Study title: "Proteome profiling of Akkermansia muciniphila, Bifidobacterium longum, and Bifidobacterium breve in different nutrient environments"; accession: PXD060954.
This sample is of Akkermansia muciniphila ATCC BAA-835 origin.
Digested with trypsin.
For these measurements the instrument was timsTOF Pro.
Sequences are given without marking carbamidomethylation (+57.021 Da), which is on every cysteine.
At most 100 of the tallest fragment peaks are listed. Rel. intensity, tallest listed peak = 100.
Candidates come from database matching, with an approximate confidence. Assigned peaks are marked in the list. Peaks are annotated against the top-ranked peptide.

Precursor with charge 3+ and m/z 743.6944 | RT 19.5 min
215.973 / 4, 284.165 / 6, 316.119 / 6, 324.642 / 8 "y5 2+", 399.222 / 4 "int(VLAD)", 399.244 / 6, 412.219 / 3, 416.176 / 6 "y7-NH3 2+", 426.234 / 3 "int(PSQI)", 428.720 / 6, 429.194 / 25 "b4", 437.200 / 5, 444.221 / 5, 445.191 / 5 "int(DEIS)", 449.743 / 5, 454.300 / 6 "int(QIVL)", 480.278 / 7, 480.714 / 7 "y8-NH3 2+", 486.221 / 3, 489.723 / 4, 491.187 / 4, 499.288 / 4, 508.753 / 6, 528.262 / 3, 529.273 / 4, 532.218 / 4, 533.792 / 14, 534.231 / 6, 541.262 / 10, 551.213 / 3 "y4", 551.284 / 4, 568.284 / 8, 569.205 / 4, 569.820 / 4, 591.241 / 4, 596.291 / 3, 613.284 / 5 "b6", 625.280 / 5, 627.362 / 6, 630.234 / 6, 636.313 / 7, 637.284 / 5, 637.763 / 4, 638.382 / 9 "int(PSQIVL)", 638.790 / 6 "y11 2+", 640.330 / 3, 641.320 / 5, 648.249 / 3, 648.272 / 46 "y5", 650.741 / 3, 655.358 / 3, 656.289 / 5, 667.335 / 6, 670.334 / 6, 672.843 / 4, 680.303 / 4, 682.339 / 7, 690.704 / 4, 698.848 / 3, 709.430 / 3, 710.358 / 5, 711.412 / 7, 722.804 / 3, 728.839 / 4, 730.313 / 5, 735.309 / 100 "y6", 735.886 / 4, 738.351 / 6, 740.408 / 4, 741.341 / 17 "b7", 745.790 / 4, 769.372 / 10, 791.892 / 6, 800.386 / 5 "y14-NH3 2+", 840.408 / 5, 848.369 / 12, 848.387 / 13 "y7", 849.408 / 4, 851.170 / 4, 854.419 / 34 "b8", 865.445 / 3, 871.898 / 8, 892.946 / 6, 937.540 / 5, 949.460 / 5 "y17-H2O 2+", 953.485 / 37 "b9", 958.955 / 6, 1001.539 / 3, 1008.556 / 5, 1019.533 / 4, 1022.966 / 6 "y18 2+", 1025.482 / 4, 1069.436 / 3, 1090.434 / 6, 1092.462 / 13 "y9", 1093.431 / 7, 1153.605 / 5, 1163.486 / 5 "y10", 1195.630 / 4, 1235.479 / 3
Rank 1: LAEDPSQIVLADEISPDTCR
Chance of being right: 0.99
Alternative assignments: none close
Cleavages seen: 12 of 19; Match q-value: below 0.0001; Species: Akkermansia muciniphila